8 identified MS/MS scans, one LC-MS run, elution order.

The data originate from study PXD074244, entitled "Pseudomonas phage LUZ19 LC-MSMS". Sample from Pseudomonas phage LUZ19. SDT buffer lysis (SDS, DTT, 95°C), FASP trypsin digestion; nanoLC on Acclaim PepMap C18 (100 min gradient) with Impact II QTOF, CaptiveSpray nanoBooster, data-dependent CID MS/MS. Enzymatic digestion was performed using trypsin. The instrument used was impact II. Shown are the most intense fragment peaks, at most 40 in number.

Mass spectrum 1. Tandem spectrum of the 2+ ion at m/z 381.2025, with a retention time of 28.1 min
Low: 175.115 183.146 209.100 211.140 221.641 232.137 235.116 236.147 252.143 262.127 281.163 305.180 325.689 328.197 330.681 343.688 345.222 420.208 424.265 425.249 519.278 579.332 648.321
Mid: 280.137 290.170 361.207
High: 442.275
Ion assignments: {"305.180": "y3", "420.208": "y4", "519.278": "y5", "648.321": "y6"}
Plausible peptides:
1. LEVDTGK 90%
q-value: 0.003
Protein's organism: Pseudomonas phage

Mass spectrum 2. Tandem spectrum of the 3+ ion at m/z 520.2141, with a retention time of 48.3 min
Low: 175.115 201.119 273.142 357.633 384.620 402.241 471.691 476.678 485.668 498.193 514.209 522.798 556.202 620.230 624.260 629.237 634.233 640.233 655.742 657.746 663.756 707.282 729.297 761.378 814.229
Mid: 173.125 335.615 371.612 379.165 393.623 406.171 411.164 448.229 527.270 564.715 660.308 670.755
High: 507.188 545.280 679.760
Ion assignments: {"273.142": "y4(2+)", "448.229": "y3", "514.209": "precursor-H2O(3+)", "527.270": "y4-H2O", "545.280": "y4", "556.202": "y9-NH3(2+)", "564.715": "y9(2+)", "620.230": "y10-H2O(2+)", "629.237": "y10(2+)", "660.308": "y5", "670.755": "y11-H2O(2+)", "679.760": "y11(2+)", "729.297": "y12(2+)"}
Plausible peptides:
1. TVTEDSDIDPSWR, carrying a calcium ion in place of two protons (+37.947 Da) at an undetermined site 90%
Protein's organism: Pseudomonas phage

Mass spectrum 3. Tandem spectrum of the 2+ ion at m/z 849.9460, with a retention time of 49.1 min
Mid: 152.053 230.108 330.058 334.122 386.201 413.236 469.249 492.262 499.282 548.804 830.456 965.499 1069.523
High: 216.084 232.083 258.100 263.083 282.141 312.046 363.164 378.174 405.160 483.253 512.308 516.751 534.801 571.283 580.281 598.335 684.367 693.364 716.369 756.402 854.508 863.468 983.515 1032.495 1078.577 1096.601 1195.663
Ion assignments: {"263.083": "y2", "334.122": "y3", "386.201": "int. KDAA", "405.160": "y4", "413.236": "int. PTTL", "483.253": "b10-H2O(2+)", "492.262": "b10(2+)", "499.282": "b5", "512.308": "int. PTTLV", "548.804": "b11(2+)", "598.335": "b12(2+)", "684.367": "b7", "716.369": "y7", "965.499": "b10-H2O", "983.515": "b10", "1078.577": "b11-H2O", "1096.601": "b11", "1195.663": "b12"}
Plausible peptides:
1. IKDAAGQPTTLVVAADE 99%
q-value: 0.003
Protein's organism: Pseudomonas phage

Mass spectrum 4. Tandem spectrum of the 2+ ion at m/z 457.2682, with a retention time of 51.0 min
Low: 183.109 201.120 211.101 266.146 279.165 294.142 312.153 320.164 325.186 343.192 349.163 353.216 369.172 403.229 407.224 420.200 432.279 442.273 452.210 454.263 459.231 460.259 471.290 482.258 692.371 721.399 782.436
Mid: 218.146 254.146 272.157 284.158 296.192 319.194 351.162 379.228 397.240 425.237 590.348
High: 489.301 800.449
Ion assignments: {"183.109": "a2", "201.120": "y2-NH3", "218.146": "y2", "254.146": "int. LTG-H2O", "272.157": "int. LTG", "294.142": "int. D[-18.0106]LT-H2O", "296.192": "a3", "312.153": "int. D[-18.0106]LT", "319.194": "y3", "369.172": "int. D[-18.0106]LTG", "397.240": "a4", "407.224": "b4-H2O", "425.237": "b4", "432.279": "y4", "454.263": "a5", "471.290": "y5-H2O", "482.258": "b5", "489.301": "y5", "590.348": "y6", "782.436": "y8-H2O", "800.449": "y8"}
Plausible peptides:
1. LD[-18.0106]LTGLTAK 85%
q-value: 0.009
Protein's organism: Pseudomonas phage

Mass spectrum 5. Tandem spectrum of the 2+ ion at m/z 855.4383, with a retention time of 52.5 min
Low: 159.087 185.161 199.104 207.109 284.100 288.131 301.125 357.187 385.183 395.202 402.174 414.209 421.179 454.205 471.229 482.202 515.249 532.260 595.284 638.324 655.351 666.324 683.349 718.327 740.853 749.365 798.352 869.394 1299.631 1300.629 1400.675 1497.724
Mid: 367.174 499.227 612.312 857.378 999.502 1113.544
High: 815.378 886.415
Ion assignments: {"395.202": "y3", "402.174": "int. TWN", "499.227": "int. PTWN", "532.260": "y4", "612.312": "int. PTWNL", "683.349": "int. PTWNLA", "718.327": "y6", "740.853": "y13-NH3(2+)", "749.365": "y13(2+)", "798.352": "y7-NH3", "815.378": "y7", "869.394": "y8-NH3", "886.415": "y8", "999.502": "y9", "1113.544": "y10", "1299.631": "y11", "1400.675": "y12", "1497.724": "y13"}
Plausible peptides:
1. IVPTWNLAPGEHYGR 99%
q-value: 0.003
Protein's organism: Pseudomonas phage

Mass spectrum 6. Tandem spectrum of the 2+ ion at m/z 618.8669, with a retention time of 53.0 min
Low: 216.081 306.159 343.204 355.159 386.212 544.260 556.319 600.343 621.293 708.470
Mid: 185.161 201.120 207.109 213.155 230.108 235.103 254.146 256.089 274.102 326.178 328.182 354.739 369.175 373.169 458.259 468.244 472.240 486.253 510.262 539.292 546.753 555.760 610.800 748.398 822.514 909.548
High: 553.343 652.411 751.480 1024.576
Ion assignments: {"274.102": "int. DSA", "326.178": "y3-NH3", "328.182": "b3", "343.204": "y3", "373.169": "int. VDSA", "458.259": "a5", "468.244": "b5-H2O", "486.253": "b5", "553.343": "y5", "652.411": "y6", "751.480": "y7", "822.514": "y8", "909.548": "y9", "1024.576": "y10"}
Plausible peptides:
1. LVDSAVVPLPAR 99%
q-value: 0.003
Protein's organism: Pseudomonas phage

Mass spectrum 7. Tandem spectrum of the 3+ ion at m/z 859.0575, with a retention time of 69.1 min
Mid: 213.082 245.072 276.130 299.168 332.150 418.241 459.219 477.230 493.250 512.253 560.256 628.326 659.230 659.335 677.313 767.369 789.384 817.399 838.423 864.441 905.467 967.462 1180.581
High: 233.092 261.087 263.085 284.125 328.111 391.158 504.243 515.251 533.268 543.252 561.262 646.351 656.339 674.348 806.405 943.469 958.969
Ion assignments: {"233.092": "a2", "261.087": "b2", "284.125": "int. PDA", "328.111": "int. DPD", "659.230": "b6", "659.335": "y6", "789.384": "y7-NH3", "806.405": "y7", "817.399": "y14(2+)", "943.469": "y8", "958.969": "y16(2+)"}
Plausible peptides:
1. MEDPDAPWVEFSEVHFEQAGVR 90%
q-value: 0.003
Protein's organism: Pseudomonas phage

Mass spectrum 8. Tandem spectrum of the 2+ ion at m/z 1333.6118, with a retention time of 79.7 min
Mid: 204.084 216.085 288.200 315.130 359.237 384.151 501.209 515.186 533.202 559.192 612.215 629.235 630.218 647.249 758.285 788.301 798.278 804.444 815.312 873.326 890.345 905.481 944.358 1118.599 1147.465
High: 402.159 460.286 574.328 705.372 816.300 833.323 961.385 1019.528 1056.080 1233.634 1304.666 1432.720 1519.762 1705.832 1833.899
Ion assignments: {"288.200": "y2", "315.130": "b3", "359.237": "y3", "384.151": "b4-H2O", "402.159": "b4", "460.286": "y4", "515.186": "b5-H2O", "533.202": "b5", "574.328": "y5", "629.235": "b6-H2O", "630.218": "b6-NH3", "647.249": "b6", "705.372": "y6", "804.444": "y7", "815.312": "b7-H2O", "816.300": "b7-NH3", "833.323": "b7", "873.326": "b8-NH3", "890.345": "b8", "905.481": "y8", "944.358": "b9-NH3", "961.385": "b9", "1019.528": "y9", "1118.599": "y10", "1147.465": "b10", "1233.634": "y11", "1304.666": "y12", "1432.720": "y13", "1519.762": "y14", "1705.832": "y15", "1833.899": "y17"}
Plausible peptides:
1. N[+0.9840]AQSMNWGAWSQADVNTVMNTALR 99%
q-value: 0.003
Protein's organism: Pseudomonas phage